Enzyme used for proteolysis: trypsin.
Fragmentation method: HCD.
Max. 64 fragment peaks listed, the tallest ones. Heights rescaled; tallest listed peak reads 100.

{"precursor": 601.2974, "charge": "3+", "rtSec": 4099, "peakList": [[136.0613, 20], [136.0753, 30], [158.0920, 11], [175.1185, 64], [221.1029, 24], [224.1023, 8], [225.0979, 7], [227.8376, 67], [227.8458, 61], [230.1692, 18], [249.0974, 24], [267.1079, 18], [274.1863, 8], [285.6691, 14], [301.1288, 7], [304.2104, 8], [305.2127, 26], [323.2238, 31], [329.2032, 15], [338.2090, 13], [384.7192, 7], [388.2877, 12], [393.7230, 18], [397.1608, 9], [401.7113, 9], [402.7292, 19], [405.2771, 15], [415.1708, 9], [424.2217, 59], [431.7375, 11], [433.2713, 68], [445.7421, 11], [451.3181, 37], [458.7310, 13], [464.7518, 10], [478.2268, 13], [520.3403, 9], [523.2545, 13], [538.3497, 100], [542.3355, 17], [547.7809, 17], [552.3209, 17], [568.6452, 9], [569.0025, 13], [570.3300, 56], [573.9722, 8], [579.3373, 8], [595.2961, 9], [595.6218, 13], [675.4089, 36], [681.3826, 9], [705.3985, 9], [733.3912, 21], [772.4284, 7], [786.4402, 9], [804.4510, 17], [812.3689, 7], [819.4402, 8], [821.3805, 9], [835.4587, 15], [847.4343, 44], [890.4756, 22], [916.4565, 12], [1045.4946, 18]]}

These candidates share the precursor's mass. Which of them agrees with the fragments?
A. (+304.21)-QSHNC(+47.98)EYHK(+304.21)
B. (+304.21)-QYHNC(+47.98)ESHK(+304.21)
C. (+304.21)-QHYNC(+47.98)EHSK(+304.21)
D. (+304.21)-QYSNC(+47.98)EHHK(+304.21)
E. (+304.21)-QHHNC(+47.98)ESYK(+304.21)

C, (+304.21)-QHYNC(+47.98)EHSK(+304.21).

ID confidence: 90%
Explained peaks: y2 at 538.3497, b1 at 433.2713, b4^2 at 424.2217, b2 at 570.3300, b4 at 847.4343, y1 at 451.3181, y3 at 675.4089, imm Y at 136.0753, cleaved tag at 305.2127, int. EH-18 at 249.0974, b3 at 733.3912, y4^2 at 402.7292, y4-18^2 at 393.7230, int. EH at 267.1079, a2 at 542.3355, b2-18 at 552.3209, y4 at 804.4510, y3-18^2 at 329.2032, a1 at 405.2771, b2^2 at 285.6691, y3^2 at 338.2090, parent-17^3 at 595.6218, y5^2 at 478.2268, y2-18 at 520.3403, parent-18^3 at 595.2961, int. HYN at 415.1708, y4-18 at 786.4402, a3 at 705.3985, a4 at 819.4402, int. HS at 225.0979, int. HY at 301.1288